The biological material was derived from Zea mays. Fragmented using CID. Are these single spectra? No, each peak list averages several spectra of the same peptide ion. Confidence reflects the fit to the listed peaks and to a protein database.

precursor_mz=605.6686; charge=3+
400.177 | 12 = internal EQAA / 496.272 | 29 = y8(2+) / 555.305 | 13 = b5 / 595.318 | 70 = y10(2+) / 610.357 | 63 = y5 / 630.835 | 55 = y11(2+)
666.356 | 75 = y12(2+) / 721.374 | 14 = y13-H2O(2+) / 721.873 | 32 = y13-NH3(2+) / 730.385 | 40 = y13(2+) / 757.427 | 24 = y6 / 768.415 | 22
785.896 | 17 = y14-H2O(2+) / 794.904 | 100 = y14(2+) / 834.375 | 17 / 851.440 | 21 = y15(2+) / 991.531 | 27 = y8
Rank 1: LLEQAAPTPHFPPLQR
Match confidence: 0.99
Chemical formula: C84H131N23O22 | Monoisotopic mass: 1813.9839 Da | Stretches of unproven order: P7-T8, P9-H10, P12-R16